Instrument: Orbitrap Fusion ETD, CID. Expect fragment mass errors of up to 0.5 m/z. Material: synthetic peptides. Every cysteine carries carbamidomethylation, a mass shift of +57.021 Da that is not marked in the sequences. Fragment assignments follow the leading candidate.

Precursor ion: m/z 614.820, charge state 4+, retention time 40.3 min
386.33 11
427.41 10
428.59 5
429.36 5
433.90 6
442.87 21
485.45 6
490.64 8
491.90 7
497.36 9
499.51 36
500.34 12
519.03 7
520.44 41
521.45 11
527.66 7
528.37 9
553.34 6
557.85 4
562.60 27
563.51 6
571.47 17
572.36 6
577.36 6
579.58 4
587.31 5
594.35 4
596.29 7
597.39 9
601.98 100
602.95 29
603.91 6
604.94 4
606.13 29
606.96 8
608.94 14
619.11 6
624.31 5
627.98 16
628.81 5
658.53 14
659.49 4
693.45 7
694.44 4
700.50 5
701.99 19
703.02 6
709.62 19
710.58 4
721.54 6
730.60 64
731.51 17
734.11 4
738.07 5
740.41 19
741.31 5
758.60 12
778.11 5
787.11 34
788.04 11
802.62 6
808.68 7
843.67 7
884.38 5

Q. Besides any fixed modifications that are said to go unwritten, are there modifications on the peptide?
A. No, there is none to report.

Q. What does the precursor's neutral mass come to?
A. The m/z less the proton mass (1.00728), all multiplied by 4, is 2455.251 Da.

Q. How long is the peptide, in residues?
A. A total of 21 residues.

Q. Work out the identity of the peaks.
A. 497.36 y4+ | 693.45 y6+ | 427.41 y7++ | 520.44 y9++ | 601.98 y10++ | 658.53 y11++ | 701.99 y12++ | 730.60 y13++ | 787.11 y14++ | 624.31 b5+ | 386.33 b6++ | 884.38 b7+ | 442.87 b7++ | 499.51 b8++ | 571.47 b10++ | 627.98 b11++ | 709.62 b12++ | 694.44 y6+ isotope

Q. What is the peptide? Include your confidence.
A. THTFHFLLGSIYGECPVPKPR (confidence 99%)

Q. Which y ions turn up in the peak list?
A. y4, y6, y7, y9, y10, y11, y12, y13 and y14.

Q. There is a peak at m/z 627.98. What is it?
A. Peak at m/z 627.98, assigned b11++: the first 11 residues (THTFHFLLGSI), charge 2+.

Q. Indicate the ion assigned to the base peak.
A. Ion y10++ is the peak at m/z 601.98: the last 10 residues (YGECPVPKPR), charge 2+.